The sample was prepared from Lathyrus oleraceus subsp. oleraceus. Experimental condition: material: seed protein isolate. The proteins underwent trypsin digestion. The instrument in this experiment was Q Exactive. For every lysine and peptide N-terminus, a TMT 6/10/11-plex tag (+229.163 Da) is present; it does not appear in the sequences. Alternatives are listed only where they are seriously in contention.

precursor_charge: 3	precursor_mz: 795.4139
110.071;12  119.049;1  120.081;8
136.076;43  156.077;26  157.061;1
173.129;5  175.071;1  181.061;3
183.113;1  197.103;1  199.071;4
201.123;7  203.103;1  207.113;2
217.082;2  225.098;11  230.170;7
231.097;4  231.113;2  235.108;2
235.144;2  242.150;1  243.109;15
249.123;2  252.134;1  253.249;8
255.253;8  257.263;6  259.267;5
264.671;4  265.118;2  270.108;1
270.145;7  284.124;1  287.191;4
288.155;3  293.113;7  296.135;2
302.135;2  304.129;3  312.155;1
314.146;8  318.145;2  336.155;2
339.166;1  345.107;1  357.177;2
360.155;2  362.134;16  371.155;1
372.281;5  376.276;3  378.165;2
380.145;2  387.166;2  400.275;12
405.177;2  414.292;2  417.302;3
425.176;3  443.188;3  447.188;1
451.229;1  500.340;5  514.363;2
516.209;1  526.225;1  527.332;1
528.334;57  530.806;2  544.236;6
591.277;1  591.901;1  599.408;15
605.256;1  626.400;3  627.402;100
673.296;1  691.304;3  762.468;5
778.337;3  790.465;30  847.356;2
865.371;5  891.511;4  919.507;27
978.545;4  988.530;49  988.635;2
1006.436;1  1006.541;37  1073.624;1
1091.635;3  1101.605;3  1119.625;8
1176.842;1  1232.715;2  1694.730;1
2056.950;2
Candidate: GIQVYESLISSLSSFTEASH
Posterior probability: 99%
Close rivals: none
Modifications: only the fixed ones
Explained intensity: 88%
Cleavages seen: 17 of 19
Protein: N-acyl-aliphatic-L-amino acid amidohydrolase (KIW84_022447, A0A9D4YAH0)
Location: 443-462
Precursor neutral mass: 2383.220 Da
Peak assignments:
- imm H, 110.07
- imm F, 120.08
- imm Y, 136.08
- y1, 156.08
- internal SS-H2O, 157.06
- internal SL-CO, 173.13
- internal SS, 175.07
- internal SL-H2O, 183.11
- internal ES-H2O, 199.07
- internal SL, 201.12
- internal TE-CO, 203.10
- internal SF-CO, 207.11
- internal ES, 217.08
- y2-H2O, 225.10
- tag ion, 230.17
- internal TE, 231.10
- internal FT-H2O, 231.11
- internal SF, 235.11
- internal IQ, 242.15
- y2, 243.11
- internal FT, 249.12
- internal YE-CO, 265.12
- internal ISS-H2O, 270.15
- internal TEA-H2O, 284.12
- b1, 287.19
- internal ISS, 288.16
- internal YE, 293.11
- y3-H2O, 296.14
- internal TEA, 302.14
- y3, 314.15
- internal SFT-H2O, 318.15
- internal SFT, 336.16
- internal FTE-H2O, 360.16
- internal YES-H2O, 362.13
- a2, 372.28
- internal FTE, 378.17
- internal YES, 380.15
- b2, 400.28
- y4-H2O, 425.18
- y4, 443.19
- a3, 500.34
- y5-H2O, 526.23
- b3, 528.33
- y5, 544.24
- a4, 599.41
- b4, 627.40
- y6-H2O, 673.30
- y6, 691.30
- a5, 762.47
- y7, 778.34
- b5, 790.47
- y8-H2O, 847.36
- y8, 865.37
- a6, 891.51
- b6, 919.51
- a7, 978.55
- b7-H2O, 988.53
- b7, 1006.54
- a8, 1091.64
- b8-H2O, 1101.61
- b8, 1119.63
- b9, 1232.72